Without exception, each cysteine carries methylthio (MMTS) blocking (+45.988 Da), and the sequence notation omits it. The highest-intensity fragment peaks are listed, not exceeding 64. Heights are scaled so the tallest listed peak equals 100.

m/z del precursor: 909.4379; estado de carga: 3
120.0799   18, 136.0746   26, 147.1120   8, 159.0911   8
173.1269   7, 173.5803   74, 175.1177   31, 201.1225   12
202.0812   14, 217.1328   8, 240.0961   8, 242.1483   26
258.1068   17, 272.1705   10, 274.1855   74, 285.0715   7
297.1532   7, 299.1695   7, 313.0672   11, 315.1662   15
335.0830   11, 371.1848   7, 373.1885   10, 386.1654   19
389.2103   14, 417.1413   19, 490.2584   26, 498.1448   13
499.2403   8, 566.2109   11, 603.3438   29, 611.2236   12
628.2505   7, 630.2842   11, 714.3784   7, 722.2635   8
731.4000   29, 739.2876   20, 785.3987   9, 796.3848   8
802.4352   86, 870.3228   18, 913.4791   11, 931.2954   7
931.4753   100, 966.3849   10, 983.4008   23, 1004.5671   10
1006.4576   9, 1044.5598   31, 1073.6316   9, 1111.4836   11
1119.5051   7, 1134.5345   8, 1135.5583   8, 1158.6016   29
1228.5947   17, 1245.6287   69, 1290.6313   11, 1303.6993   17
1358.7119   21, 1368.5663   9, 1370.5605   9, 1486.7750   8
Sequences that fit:
* YCGQLQMIQEQISNLEAQITDVR [99%]
Modified residues: only the fixed ones
Formula: C114H188N32O39S3
Theoretical neutral mass: 2725.2874 Da
Precursor mass error: +1.7 ppm
Bond coverage: 19 of 22
Protein: Keratin, type I cytoskeletal 9 (KRT9, P35527)
Neutral mass: 2725.292 Da
Stretches of unproven order: Y1-C2, G3-Q4, Q9-E10
Fragment annotation: 136.07 -> imm(Y); 173.13 -> internal-IS-CO; 175.12 -> y1; 201.12 -> internal-IS; 202.08 -> internal-SN; 240.10 -> internal-QE-H2O; 242.15 -> internal-QL; 258.11 -> internal-QE; 274.19 -> y2; 285.07 -> a2; 297.15 -> internal-ISN-H2O; 299.17 -> internal-GQL; 313.07 -> b2; 315.17 -> internal-ISN; 335.08 -> internal-CGQ; 373.19 -> internal-LQM; 386.17 -> internal-QEQ; 389.21 -> y3; 490.26 -> y4; 498.14 -> b4; 603.34 -> y5; 611.22 -> b5; 714.38 -> y6-NH3; 722.26 -> b6-NH3; 731.40 -> y6; 739.29 -> b6; 785.40 -> y7-NH3; 802.44 -> y7; 870.32 -> b7; 913.48 -> y8-H2O; 931.48 -> y8; 966.38 -> b8-NH3; 983.40 -> b8; 1044.56 -> y9; 1158.60 -> y10; 1228.59 -> y11-NH3; 1245.63 -> y11; 1358.71 -> y12; 1368.57 -> b11; 1486.78 -> y13

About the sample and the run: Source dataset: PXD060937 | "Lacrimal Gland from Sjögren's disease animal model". Origin (species): Mus musculus. Conditions of this sample: material: lacrimal gland; strain: NOR/LtJ (NOD-derived); health: Sjögren's disease model (dry eye); time: 38 weeks of age; extract: urea lysate, S-Trap tryptic digest. enzyme=trypsin. Acquired on Orbitrap Fusion ETD with HCD.